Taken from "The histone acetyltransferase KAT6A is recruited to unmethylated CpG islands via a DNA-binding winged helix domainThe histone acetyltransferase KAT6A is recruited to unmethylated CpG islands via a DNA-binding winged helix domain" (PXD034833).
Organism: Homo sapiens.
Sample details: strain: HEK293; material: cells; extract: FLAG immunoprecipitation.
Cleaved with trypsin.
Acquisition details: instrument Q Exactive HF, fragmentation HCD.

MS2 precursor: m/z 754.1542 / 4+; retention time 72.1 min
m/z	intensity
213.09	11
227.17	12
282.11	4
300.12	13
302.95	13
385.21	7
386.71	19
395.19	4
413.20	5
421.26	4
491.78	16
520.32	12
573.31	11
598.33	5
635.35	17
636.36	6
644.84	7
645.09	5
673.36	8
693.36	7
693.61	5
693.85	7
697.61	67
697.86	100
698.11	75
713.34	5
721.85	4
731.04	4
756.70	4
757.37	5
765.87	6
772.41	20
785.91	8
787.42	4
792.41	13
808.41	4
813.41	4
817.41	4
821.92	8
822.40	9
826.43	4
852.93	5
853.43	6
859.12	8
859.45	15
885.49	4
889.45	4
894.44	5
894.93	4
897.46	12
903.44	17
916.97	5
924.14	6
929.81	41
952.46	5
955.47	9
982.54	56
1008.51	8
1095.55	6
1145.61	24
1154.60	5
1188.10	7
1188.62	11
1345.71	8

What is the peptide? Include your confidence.
LIPDSIGKDIEKAC(cam)QSIYPLHDVFVR
Assignment confidence: 99%

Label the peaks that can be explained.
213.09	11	unknown
227.17	12	b2+
282.11	4	internal PDS-H2O
300.12	13	internal PDS
302.95	13	unknown
385.21	7	unknown
386.71	19	y6++
395.19	4	unknown
413.20	5	internal IPDS
421.26	4	y3+
491.78	16	y8++
520.32	12	y4+
573.31	11	y9++
598.33	5	unknown
635.35	17	y5+
636.36	6	unknown
644.84	7	unknown
645.09	5	unknown
673.36	8	y11++
693.36	7	unknown
693.61	5	unknown
693.85	7	unknown
697.61	67	y24++++
697.86	100	y24++++ isotope
698.11	75	y24++++ 2nd isotope
713.34	5	unknown
721.85	4	unknown
731.04	4	unknown
756.70	4	unknown
757.37	5	unknown
765.87	6	unknown
772.41	20	y6+
785.91	8	unknown
787.42	4	unknown
792.41	13	y20+++
808.41	4	y13-H2O++
813.41	4	unknown
817.41	4	y13++
821.92	8	unknown
822.40	9	unknown
826.43	4	b15-NH3++
852.93	5	y14++
853.43	6	y14++ isotope
859.12	8	y22+++
859.45	15	y22+++ isotope
885.49	4	y7+
889.45	4	unknown
894.44	5	unknown
894.93	4	unknown
897.46	12	y23+++
903.44	17	unknown
916.97	5	y15++
924.14	6	unknown
929.81	41	y24+++
952.46	5	unknown
955.47	9	unknown
982.54	56	y8+
1008.51	8	unknown
1095.55	6	y18++
1145.61	24	y9+
1154.60	5	unknown
1188.10	7	y20++
1188.62	11	unknown
1345.71	8	y11+